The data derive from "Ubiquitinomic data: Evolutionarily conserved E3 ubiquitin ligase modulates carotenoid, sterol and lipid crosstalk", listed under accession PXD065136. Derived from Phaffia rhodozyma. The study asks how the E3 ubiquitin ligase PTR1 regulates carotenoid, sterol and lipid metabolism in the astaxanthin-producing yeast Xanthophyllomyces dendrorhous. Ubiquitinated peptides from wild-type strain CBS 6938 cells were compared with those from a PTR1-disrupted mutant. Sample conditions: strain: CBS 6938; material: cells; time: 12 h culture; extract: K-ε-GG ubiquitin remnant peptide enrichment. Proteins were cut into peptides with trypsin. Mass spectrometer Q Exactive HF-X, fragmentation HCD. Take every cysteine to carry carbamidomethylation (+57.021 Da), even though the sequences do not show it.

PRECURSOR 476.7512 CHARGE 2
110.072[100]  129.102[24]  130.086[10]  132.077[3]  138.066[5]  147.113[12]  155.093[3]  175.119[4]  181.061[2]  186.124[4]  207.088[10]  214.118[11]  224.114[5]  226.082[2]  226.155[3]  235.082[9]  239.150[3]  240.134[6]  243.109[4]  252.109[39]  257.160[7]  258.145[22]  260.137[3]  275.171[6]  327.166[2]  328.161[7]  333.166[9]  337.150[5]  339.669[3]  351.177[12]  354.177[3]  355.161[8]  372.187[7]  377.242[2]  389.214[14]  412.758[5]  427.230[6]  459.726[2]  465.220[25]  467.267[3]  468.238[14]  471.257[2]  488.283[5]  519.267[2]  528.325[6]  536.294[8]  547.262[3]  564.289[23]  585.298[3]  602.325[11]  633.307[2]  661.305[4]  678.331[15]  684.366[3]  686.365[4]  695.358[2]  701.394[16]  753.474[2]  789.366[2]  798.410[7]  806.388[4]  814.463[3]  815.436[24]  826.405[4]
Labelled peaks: 147.113 (y1 +K) | 275.171 (y2 +Q) | 389.214 (y3 +N) | 488.283 (y4 +V) | 602.325 (y5 +N) | 701.394 (y6 +V) | 815.436 (y7 +N) | 252.109 (b2 +HN) | 351.177 (b3 +V) | 465.220 (b4 +N) | 564.289 (b5 +V) | 678.331 (b6 +N) | 339.669 (b6^2+) | 806.388 (b7 +Q) | 129.102 (y1-H2O) | 130.086 (y1-NH3) | 257.160 (y2-H2O) | 258.145 (y2-NH3) | 372.187 (y3-NH3) | 471.257 (y4-NH3) | 585.298 (y5-NH3) | 684.366 (y6-NH3) | 798.410 (y7-NH3) | 235.082 (b2-NH3) | 333.166 (b3-H2O) | 547.262 (b5-NH3) | 661.305 (b6-NH3) | 789.366 (b7-NH3) | 224.114 (a2) | 536.294 (a5) | 468.238 (precursor-NH3^2+) | 186.124 (internal NV-CO) | 214.118 (internal NV) | 243.109 (internal NQ) | 328.161 (internal NVN) | 427.230 (internal NVNV) | 110.072 (Imm-H)
Candidate: HNVNVNQK (secure)
PTMs: none | Elemental formula: C39H65N15O13 | Calculated monoisotopic mass: 951.4886 Da | Taxon: Phaffia rhodozyma | Precursor neutral mass: 951.488 Da | Order taken from the database: none